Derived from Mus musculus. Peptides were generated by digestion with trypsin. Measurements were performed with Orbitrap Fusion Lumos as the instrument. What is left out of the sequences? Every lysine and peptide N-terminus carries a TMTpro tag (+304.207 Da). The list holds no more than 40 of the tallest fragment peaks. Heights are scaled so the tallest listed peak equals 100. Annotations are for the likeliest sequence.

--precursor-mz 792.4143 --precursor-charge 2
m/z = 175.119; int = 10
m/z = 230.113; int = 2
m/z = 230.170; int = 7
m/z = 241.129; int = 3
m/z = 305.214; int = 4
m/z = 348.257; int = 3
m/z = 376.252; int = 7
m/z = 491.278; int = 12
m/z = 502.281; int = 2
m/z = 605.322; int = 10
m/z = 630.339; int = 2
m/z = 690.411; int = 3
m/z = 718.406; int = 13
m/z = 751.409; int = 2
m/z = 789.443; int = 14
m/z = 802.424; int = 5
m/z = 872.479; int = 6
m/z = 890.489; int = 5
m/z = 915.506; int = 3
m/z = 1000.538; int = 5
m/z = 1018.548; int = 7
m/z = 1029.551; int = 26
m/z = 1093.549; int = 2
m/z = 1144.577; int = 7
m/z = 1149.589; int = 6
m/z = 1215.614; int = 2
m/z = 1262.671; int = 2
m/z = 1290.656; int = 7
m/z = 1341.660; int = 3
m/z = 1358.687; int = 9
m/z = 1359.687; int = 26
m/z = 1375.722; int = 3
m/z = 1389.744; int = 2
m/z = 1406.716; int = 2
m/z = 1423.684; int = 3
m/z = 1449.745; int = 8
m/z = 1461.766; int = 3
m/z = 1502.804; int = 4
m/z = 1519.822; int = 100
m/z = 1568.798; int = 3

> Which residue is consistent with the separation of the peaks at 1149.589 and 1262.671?
A residue mass of 113.084, that of leucine or isoleucine (L/I), matches the observed gap of 113.082.

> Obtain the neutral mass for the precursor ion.
Subtract 1.00728 from the m/z and multiply the result by 2: 1582.814 Da.

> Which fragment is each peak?
175.12 y1+ +R, 1093.55 y9+, 376.25 b1+ +A, 491.28 b2+ +D, 605.32 b3+ +N, 718.41 b4+ +L, 789.44 b5+ +A, 890.49 b6+ +T, 1018.55 b7+ +Q, 1149.59 b8+ +M, 1262.67 b9+ +L, 502.28 y4-CH4SO+, 630.34 y5-CH4SO+, 802.42 y7-CH4SO+, 915.51 y8-CH4SO+, 1029.55 y9-CH4SO+, 1144.58 y10-CH4SO+, 872.48 b6-H2O+, 1000.54 b7-H2O+, 348.26 a1+, 690.41 a4+, 305.21 intact tag

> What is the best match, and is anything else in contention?
- ADNLATQMLM[+15.9949]R | very strong, 99%

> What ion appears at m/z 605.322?
Assignment for m/z 605.322: b3+, i.e. the first 3 residues (ADN), charge 1+.

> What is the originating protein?
Sarcalumenin (Srl, Q7TQ48), residues 256 to 266.

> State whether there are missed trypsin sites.
No site was missed.

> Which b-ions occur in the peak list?
b1, b2, b3, b4, b5, b6, b7, b8 and b9.